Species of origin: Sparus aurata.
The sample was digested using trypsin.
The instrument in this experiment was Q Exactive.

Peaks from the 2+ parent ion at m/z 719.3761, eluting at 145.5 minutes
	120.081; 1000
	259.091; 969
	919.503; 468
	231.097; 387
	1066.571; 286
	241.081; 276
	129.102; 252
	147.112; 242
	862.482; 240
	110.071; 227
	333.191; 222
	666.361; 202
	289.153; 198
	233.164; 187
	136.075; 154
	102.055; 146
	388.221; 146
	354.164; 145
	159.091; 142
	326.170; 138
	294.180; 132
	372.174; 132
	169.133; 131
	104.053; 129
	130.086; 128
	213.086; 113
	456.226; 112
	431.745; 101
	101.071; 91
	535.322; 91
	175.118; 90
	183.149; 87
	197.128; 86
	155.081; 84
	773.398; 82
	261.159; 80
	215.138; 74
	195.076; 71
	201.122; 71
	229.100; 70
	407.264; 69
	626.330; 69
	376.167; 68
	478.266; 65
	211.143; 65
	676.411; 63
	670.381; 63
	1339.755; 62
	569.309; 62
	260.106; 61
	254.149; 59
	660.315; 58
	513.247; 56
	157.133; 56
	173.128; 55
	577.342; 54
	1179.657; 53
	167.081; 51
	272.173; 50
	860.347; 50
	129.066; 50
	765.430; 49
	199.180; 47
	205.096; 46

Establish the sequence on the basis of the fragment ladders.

In neutral form, the 2+ precursor at m/z 719.3761 has a mass of 1436.738 Da.

y ladder, read from the C-terminal end, beginning with water plus a proton (19.018):
y1 147.112: +128.094 = K
y2 294.180: +147.068 = F
y3 407.264: +113.084 = L/I
y4 535.322: +128.058 = Q
y5 666.361: +131.039 = M
y6 765.430: +99.069 = V
y7 862.482: +97.052 = P
y8 919.503: +57.021 = G
y9 1066.571: +147.068 = F
y10 1179.657: +113.086 = L/I
Difference between MH+ and the last y ion: 258.09 = a mass that would fit E + E

The b series is read from the N-terminus and starts from a proton (1.007):
b2 259.091: +258.084 = a mass that would fit E + E
b3 372.174: +113.083 = L/I

These steps get as far as <gap 258.084>LFGPVMQLFK, leaving the gaps open. L stands for leucine or isoleucine, which have the same mass.

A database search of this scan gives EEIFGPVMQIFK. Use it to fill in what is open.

- EE: calculated 258.085, observed 258.084
Whole peptide: calculated 1436.737 Da, measured 1436.738.

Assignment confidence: confident, 99%
Fragment annotation:
* 101.071 = imm Q
* 102.055 = a1
* 104.053 = imm M
* 120.081 = imm F
* 129.102 = y1-H2O
* 130.086 = y1-NH3
* 147.112 = y1
* 155.081 = internal GP
* 169.133 = internal PV-CO
* 197.128 = internal PV
* 205.096 = internal FG
* 231.097 = a2
* 233.164 = internal IF-CO
* 241.081 = b2-H2O
* 254.149 = internal GPV
* 259.091 = b2
* 260.106 = internal MQ
* 261.159 = internal IF
* 294.180 = y2
* 354.164 = b3-H2O
* 372.174 = b3
* 407.264 = y3
* 431.745 = y7^2
* 456.226 = internal PVMQ
* 535.322 = y4
* 569.309 = internal PVMQI
* 666.361 = y5
* 765.430 = y6
* 862.482 = y7
* 919.503 = y8
* 1066.571 = y9
* 1179.657 = y10